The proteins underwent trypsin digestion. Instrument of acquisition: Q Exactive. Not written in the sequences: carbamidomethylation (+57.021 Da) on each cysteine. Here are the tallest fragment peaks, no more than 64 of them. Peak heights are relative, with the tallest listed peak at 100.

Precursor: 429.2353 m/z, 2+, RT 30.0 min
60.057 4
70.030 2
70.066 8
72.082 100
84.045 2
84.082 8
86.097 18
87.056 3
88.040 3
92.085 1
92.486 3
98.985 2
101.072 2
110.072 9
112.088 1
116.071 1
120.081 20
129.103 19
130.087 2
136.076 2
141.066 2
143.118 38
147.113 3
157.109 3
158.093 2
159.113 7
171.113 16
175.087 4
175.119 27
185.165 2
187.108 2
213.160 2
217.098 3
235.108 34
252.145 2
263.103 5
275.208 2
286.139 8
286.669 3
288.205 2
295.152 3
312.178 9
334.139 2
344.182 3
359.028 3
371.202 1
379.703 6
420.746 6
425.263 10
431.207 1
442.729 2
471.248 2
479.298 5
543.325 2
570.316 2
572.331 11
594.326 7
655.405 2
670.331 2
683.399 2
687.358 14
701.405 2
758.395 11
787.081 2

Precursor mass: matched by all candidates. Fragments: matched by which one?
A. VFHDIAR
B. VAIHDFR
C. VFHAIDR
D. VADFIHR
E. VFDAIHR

D, which is VADFIHR.

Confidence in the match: 0.99
Fragment matches: 175.119 is y1; 312.178 is y2; 425.263 is y3; 572.331 is y4; 286.669 is y4^2; 687.358 is y5; 344.182 is y5^2; 758.395 is y6; 379.703 is y6^2; 171.113 is b2; 286.139 is b3; 157.109 is y1-H2O; 158.093 is y1-NH3; 295.152 is y2-NH3; 670.331 is y5-NH3; 143.118 is a2; 235.108 is int. DF-CO; 263.103 is int. DF; 334.139 is int. ADF; 72.082 is imm(V); 86.097 is imm(L/I); 88.040 is imm(D); 110.072 is imm(H); 112.088 is imm(R-NH3); 120.081 is imm(F)